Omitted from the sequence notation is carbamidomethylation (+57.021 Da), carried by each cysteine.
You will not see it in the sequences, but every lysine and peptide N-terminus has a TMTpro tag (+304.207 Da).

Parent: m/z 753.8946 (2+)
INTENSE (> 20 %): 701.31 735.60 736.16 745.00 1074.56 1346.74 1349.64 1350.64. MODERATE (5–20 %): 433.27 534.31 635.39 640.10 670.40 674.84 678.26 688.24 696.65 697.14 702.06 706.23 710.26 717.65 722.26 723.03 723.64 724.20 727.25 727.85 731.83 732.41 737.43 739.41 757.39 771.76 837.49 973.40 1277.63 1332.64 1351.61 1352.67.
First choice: QTTDSPAAQGAR
Assignment confidence: confident, 99%
Modifications: only the fixed ones; Elemental formula: C55[13C]7H104N18[15N]2O23; Theoretical neutral mass: 1505.7759 Da; Explained intensity: 25%; Cleavages seen: 6 of 11; Protein match: HDED protein (KY5_7119, A0A291QKT6); Residues: 12-23; Organism: Streptomyces formicae; Observed mass: 1505.775 Da
Peaks accounted for: 745.00 [precursor-H2O(2+)], 1074.56 [y11], 433.27 [b1], 757.39 [y8], 739.41 [y8-H2O], 670.40 [y7], 732.41 [b4-H2O], 837.49 [b5], 534.31 [b2], 1332.64 [b11], 973.40 [y10], 635.39 [b3]

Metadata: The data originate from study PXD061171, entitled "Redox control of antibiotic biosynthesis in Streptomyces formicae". This sample is of Streptomyces formicae origin. Conditions of this sample: material: whole-cell biomass; medium: SFM agar; time: 5 days growth. Proteolysis: trypsin. Instrument: Orbitrap Eclipse (fragmentation by CID). MS2 resolution: low (0.5 m/z tolerance).